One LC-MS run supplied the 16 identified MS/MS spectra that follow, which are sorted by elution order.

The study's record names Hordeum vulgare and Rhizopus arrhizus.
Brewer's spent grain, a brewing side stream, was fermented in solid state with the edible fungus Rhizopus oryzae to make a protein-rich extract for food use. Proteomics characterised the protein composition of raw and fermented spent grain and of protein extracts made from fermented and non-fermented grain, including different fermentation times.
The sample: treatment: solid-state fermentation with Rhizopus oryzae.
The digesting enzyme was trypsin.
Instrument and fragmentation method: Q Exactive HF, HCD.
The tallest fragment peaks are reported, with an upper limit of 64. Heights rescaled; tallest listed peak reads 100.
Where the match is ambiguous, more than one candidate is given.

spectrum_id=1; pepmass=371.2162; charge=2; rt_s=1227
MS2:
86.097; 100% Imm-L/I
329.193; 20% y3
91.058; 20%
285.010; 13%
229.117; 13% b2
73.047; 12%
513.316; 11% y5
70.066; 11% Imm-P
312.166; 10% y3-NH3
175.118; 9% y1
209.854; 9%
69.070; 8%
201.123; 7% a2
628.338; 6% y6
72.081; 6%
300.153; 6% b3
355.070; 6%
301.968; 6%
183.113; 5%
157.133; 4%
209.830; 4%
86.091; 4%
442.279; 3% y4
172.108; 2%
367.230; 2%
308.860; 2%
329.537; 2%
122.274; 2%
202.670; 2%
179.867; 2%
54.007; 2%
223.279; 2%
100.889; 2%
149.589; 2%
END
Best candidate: IDAIPGR (98%)

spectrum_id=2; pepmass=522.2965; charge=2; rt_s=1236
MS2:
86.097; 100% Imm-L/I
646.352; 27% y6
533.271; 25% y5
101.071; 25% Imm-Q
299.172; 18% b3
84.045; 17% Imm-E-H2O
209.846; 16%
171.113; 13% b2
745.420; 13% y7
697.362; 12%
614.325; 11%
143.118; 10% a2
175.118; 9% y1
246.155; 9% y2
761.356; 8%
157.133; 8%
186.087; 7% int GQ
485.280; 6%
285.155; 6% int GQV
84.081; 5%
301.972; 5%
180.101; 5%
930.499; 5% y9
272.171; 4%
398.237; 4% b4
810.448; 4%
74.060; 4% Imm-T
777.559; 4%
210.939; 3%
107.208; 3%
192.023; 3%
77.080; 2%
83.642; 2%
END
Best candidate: IGQVIGTEAR (99%)

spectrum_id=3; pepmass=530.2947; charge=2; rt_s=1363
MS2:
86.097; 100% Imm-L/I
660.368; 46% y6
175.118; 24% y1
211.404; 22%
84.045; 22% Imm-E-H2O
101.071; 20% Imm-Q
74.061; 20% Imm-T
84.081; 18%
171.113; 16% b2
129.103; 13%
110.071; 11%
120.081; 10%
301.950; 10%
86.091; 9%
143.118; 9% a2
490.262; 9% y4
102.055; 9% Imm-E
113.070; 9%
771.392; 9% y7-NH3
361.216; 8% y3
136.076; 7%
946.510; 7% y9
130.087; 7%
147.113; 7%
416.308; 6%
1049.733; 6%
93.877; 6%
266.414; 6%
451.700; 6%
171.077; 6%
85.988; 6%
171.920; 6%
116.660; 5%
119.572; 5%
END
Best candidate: LGTQGLEVSR (90%)

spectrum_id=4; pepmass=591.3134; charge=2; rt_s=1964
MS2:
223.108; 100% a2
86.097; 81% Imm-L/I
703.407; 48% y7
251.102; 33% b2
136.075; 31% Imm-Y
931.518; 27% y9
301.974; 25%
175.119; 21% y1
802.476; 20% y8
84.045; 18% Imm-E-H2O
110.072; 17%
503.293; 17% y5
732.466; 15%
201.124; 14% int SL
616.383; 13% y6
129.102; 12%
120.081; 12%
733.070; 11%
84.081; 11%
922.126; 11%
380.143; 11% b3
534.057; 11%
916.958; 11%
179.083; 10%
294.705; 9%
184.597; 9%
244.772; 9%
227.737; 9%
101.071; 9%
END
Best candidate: SYEVSLSAGLR (99%)

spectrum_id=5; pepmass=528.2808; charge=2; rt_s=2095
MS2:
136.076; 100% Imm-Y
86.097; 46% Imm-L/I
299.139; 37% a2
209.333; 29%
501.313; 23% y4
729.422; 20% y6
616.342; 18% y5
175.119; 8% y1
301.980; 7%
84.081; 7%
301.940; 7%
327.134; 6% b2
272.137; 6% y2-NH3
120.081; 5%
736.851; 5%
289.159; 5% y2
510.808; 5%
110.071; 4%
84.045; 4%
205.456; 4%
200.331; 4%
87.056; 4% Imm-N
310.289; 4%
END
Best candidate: YYIDLVNR (99%)

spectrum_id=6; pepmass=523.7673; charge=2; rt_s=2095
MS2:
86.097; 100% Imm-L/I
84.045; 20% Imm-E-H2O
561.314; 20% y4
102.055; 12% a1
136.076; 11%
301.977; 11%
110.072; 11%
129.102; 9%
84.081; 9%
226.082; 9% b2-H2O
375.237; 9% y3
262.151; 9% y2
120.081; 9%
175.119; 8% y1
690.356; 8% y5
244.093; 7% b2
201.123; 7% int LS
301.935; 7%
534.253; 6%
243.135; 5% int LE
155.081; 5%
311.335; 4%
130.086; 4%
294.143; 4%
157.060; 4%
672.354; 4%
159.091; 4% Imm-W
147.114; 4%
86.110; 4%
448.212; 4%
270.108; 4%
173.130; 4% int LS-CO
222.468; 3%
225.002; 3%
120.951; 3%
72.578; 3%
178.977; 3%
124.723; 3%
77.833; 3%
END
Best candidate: ENLEWLSR (99%)

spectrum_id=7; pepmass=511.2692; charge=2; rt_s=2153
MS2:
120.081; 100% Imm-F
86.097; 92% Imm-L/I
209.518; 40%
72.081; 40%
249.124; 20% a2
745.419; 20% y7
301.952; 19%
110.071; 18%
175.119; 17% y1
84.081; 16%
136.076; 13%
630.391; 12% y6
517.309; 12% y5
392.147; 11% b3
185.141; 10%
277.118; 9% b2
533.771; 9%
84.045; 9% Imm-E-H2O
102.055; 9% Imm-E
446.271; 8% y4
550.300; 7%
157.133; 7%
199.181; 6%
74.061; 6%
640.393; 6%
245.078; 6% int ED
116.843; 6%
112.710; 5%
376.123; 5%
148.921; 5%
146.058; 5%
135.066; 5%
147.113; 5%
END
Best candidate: FEDLASALR (99%)

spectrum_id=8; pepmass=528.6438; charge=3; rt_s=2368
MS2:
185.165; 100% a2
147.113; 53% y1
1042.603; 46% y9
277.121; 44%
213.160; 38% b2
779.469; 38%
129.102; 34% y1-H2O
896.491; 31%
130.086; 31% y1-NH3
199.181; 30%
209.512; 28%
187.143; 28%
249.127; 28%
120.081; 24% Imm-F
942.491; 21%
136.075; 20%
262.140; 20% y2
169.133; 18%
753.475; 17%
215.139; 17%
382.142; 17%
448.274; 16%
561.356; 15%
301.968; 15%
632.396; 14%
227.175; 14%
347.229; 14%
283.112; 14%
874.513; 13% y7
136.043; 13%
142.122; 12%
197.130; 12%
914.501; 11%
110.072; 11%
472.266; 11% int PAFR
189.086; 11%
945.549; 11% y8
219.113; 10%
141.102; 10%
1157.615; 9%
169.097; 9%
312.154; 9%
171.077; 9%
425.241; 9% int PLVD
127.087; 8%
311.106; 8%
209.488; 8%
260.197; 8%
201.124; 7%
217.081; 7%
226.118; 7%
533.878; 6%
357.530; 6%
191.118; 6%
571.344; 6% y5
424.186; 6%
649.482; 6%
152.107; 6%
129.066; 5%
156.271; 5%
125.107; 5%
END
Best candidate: VLLTDPAFRPLVDK (99%)

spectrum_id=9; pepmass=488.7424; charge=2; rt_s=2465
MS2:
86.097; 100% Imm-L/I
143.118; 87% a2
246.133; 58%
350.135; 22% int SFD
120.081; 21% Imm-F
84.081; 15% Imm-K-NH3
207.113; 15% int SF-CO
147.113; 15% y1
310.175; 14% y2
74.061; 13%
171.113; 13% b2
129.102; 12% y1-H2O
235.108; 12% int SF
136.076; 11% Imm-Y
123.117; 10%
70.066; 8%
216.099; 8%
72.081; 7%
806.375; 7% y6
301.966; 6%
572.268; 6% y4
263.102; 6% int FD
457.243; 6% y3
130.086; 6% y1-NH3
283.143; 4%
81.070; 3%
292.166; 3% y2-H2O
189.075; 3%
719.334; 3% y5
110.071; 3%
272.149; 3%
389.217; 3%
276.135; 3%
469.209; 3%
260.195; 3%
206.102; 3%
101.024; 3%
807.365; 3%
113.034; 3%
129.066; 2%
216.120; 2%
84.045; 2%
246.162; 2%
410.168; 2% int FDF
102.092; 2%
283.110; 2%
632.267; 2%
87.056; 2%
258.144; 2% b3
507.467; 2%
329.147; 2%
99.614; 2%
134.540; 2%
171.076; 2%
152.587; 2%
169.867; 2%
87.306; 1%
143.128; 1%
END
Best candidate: GLSFDFYK (99%)

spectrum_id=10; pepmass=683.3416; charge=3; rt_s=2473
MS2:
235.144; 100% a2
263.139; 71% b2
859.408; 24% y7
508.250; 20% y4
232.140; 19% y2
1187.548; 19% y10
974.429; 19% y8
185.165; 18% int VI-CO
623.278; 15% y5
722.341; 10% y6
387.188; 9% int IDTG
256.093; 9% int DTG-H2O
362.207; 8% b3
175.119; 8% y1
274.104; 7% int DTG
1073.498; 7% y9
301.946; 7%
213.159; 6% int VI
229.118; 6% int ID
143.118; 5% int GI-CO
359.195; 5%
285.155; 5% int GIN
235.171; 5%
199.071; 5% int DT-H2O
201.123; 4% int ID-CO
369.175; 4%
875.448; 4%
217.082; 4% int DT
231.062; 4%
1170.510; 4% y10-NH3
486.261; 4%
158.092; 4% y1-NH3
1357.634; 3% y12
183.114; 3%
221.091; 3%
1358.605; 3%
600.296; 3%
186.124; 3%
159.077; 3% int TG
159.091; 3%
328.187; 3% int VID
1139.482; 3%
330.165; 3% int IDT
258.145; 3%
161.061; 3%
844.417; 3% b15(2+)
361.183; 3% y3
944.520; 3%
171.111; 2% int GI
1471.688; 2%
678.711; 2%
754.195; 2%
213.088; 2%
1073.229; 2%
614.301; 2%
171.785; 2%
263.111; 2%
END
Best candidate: VYVIDTGINVDHVDFEGR (99%)

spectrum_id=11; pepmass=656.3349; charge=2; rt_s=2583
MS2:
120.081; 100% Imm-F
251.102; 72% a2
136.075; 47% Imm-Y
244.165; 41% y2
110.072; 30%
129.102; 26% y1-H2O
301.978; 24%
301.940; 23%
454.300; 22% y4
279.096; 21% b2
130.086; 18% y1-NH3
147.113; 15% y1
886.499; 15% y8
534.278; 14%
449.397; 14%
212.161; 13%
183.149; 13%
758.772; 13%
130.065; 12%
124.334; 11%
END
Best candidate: DYFATPYPLPK (99%)

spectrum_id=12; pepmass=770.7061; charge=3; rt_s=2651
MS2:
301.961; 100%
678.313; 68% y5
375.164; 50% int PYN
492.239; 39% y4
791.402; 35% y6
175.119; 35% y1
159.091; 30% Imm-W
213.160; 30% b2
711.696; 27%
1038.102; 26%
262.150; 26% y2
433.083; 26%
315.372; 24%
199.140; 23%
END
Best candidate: LVPYNPNYQDESVLWTESR (90%)

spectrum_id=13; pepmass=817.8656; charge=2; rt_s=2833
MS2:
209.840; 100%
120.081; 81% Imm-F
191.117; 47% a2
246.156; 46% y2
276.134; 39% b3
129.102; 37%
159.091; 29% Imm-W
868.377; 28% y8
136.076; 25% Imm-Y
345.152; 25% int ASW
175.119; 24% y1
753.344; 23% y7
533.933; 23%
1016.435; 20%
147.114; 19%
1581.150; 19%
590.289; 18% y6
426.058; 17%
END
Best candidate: AFGASWFDYAGTDAR (90%)

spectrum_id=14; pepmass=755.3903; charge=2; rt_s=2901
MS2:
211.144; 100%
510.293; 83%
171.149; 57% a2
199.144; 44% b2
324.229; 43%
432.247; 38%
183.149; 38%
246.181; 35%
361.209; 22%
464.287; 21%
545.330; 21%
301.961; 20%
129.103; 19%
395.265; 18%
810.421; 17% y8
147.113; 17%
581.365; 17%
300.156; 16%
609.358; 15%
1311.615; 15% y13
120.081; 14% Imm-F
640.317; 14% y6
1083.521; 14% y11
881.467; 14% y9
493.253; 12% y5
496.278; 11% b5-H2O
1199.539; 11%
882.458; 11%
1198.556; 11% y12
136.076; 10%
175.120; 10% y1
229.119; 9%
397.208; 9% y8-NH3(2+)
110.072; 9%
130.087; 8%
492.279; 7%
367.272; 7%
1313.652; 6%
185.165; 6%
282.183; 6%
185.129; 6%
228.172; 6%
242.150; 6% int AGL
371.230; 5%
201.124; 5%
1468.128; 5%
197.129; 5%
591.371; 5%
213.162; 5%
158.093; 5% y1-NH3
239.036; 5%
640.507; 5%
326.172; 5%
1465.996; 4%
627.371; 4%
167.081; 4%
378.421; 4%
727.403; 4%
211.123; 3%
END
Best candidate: VVLDSDAGLFGGFGR (99%)

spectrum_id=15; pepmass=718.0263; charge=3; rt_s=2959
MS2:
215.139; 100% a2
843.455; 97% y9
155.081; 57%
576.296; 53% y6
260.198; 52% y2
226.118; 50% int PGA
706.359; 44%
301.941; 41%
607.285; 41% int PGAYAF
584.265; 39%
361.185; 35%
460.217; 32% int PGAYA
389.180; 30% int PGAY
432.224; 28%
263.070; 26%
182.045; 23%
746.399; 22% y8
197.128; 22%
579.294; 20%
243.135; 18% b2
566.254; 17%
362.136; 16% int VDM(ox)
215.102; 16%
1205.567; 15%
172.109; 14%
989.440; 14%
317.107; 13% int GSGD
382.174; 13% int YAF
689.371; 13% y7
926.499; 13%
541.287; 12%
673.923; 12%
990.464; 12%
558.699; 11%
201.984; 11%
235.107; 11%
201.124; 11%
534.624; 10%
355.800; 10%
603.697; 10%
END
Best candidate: ELPGAYAFVVDM(ox)PGLGSGDIK (90%)

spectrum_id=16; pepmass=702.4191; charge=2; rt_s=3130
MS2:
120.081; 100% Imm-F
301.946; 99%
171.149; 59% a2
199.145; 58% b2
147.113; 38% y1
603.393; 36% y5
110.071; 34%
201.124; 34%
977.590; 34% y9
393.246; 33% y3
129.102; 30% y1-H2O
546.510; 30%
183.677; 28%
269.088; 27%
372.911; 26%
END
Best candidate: VVVEFGAVPIFVK (90%)